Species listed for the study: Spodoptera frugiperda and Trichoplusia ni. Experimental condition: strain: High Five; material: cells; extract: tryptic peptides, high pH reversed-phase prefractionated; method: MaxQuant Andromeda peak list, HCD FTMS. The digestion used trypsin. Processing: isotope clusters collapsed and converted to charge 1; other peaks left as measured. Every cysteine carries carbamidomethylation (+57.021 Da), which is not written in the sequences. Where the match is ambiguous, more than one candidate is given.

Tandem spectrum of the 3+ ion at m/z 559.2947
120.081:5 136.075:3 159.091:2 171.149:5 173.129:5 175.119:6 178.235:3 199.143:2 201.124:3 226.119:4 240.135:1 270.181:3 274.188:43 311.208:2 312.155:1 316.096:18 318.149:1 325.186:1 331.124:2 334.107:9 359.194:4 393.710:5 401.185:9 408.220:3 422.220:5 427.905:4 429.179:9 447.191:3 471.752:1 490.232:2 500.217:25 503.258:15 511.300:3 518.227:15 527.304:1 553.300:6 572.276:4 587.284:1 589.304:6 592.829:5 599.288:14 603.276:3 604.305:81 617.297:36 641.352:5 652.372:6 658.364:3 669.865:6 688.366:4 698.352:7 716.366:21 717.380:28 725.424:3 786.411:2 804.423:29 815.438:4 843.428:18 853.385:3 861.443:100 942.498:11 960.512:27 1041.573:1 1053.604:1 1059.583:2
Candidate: EGM[Oxidation]IAVVVGSITNDVR
How sure: 99%
Backbone bonds with an ion: 11 of 15 | Measured neutral mass: 1674.862 Da
Peak identities: 171.149: int. VV-CO, 173.129: int. SI-CO, 175.119: y1, 199.143: int. VV, 201.124: int. SI, 270.181: int. AVV, 274.188: y2, 316.096: b3-H2O, 318.149: int. GM[Oxidation]I, 331.124: int. TND, 334.107: b3, 359.194: int. GSIT, 393.710: y7-H2O²⁺, 422.220: y8-H2O²⁺, 429.179: b4-H2O, 447.191: b4, 471.752: y9-H2O²⁺, 490.232: a5, 500.217: b5-H2O, 503.258: y4, 518.227: b5, 553.300: b6-CH4SO, 587.284: y5-NH3, 589.304: a6, 599.288: b6-H2O, 604.305: y5, 617.297: b6, 652.372: b7-CH4SO, 688.366: a7, 698.352: b7-H2O, 716.366: b7, 786.411: y7-H2O, 804.423: y7, 815.438: b8, 843.428: y8-H2O, 861.443: y8, 942.498: y9-H2O, 960.512: y9, 1041.573: y10-H2O, 1059.583: y10